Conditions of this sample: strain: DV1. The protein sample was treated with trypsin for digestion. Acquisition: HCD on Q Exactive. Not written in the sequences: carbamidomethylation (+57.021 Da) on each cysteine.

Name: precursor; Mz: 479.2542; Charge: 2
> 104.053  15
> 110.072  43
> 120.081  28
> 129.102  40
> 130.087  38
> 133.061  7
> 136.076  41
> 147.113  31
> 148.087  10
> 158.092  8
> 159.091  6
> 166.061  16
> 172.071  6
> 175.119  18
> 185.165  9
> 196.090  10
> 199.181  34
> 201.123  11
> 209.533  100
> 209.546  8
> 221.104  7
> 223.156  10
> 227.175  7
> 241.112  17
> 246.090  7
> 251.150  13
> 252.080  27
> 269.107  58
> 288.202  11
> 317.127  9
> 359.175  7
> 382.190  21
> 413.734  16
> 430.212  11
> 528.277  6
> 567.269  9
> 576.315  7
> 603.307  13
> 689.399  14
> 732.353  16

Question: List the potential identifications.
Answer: MHLMNAIK - 99%

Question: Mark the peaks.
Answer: 269.107: b2, 110.072: imm. H, 129.102: y1-18, 130.087: y1-17, 147.113: y1, 382.190: b3, 241.112: a2, 413.734: y7^2+, 104.053: imm. M, 689.399: y6, 430.212: internal LMNA, 317.127: internal MNA, 576.315: y5, 359.175: internal LMN

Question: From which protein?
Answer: Uncharacterized protein (BOX15_Mlig020109g1, A0A267F8R1), residues 1 to 8 (not unique: other genes encoding it, 1).

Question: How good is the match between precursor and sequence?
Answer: The m/z calculates to 479.2541, so the error is +0.3 ppm.

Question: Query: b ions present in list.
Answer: b2 and b3.